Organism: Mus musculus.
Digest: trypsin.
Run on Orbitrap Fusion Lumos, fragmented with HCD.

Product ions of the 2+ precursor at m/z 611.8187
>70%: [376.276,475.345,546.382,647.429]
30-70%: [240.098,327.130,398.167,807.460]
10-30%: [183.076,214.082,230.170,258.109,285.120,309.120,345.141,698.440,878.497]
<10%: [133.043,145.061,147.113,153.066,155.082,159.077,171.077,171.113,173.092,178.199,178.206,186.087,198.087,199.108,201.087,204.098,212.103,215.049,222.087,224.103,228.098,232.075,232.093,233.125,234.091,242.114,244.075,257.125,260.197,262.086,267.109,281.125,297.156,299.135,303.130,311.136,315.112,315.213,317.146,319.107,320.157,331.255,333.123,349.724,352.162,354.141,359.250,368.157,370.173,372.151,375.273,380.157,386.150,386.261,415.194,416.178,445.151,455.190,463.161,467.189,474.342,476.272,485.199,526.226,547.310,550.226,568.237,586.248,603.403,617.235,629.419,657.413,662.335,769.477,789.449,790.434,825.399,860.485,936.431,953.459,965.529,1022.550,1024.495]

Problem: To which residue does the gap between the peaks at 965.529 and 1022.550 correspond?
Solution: Between the peaks lies a gap of 57.021, matching glycine (G), for which the residue mass is 57.021.

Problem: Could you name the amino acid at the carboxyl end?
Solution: Lysine, i.e. K.

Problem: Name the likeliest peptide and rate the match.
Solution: (ac)-ASGSAC(cam)TAVK(tmt), probability 99%

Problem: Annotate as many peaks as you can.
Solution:
mz,ion
376.276,y1
475.345,y2
647.429,y4
546.382,y3
327.130,b4-H2O
807.460,y5
398.167,b5-H2O
240.098,b3-H2O
214.082,int. SGS-H2O
878.497,y6
230.170,tag ion
345.141,b4
258.109,b3
183.076,b2-H2O
232.093,int. SGS
317.146,a4
416.178,b5
315.112,int. AC(cam)T-H2O
201.087,b2
629.419,y4-H2O
133.043,Imm-C(cam)
333.123,int. AC(cam)T
789.449,y5-H2O
965.529,y7
790.434,y5-NH3
145.061,int. SG
303.130,int. SGSA
262.086,int. C(cam)T
232.075,int. AC(cam)
234.091,int. C(cam)T-CO
244.075,int. C(cam)T-H2O
171.113,int. AV
159.077,int. SA
359.250,y1-NH3
1022.550,y8
860.485,y6-H2O
173.092,a2
319.107,int. SAC(cam)

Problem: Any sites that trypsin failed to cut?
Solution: Missed cleavages: none.

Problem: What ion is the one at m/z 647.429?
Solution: You are looking at y4 at m/z 647.429, which corresponds to the last 4 residues (TAVK), charge 1+.

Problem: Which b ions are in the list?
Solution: b2, b3, b4 and b5.